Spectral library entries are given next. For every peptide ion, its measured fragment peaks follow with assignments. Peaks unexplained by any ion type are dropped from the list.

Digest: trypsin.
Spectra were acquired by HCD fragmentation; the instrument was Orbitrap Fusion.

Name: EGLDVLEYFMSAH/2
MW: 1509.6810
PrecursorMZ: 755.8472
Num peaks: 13
136.075 100 Y immonium
156.076 57 y1
169.061 33 b2-H2O
187.071 37 b2
227.113 20 y2
282.143 17 b3-H2O
300.154 19 b3
314.146 26 y3
397.171 56 b4-H2O
415.181 21 b4
592.258 23 y5
884.361 26 y7
997.442 47 y8
Reliability: 99%

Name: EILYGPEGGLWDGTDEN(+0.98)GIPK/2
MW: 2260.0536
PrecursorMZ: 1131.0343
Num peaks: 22
215.139 34 a2
226.154 17 y2-H2O
227.101 8 int(PE)
243.133 60 b2
244.165 100 y2
249.158 12 int(LY-CO)
277.152 9 int(LY)
284.122 15 int(GPE)
338.207 15 b3-H2O
341.144 9 int(GPEG)
356.217 28 b3
414.269 28 y4
447.187 9 int(YGPE)
529.298 9 y5
658.343 18 y6
871.893 10 y17²⁺
931.435 31 y9
1046.462 28 y10
1232.541 29 y11
1459.667 23 y14
1685.755 18 y16
1742.781 19 y17
Reliability: 99%